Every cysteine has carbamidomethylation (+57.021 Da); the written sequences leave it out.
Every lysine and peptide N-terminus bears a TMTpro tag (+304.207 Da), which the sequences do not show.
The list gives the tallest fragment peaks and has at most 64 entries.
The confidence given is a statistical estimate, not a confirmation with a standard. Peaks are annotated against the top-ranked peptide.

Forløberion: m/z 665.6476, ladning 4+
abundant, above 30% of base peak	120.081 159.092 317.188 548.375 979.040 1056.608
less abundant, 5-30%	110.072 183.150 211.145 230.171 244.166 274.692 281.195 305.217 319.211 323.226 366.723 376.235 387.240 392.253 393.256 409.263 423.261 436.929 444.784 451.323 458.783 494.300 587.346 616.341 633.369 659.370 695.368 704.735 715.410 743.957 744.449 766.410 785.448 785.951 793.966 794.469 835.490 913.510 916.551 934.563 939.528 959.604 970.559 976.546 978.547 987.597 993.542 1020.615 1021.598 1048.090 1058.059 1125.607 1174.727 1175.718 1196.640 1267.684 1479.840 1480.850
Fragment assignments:
159.092,immonium W
183.150,PL-28 internal
211.145,PL internal
274.692,y2^2+
305.217,tag ion
317.188,b3^2+
366.723,b4^2+
423.261,b5^2+
451.323,y1
458.783,b6^2+
494.300,b7^2+
548.375,y2
587.346,b8^2+
616.341,b3-17
633.369,b3
659.370,b10^2+
704.735,b17^3+
715.410,b4-17
743.957,y11^2+
785.448,b12-17^2+
785.951,b12-17^2+ isotope
793.966,b12^2+
794.469,b12^2+ isotope
916.551,b6
959.604,a7
970.559,b7-17
987.597,b7
1048.090,b17-17^2+
1056.608,b17^2+
Interpretation: RGDVLAAWSGIRPLVTDPK [very strong]
Modifications: only the fixed ones
Elemental formula: C108[13C]14H201N29[15N]4O32
Calculated mass: 2658.5467 Da
Mass error: +5.5 ppm
Bond coverage: 10 of 18
From protein: Glycerol-3-phosphate dehydrogenase, mitochondrial (Gpd2, Q64521)
Residues: 391-409
Precursor neutral mass: 2658.561 Da

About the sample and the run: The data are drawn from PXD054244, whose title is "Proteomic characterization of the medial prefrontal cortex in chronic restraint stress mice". The origin of the sample is Mus musculus. Digested with trypsin. Spectra were acquired on Orbitrap Fusion Lumos.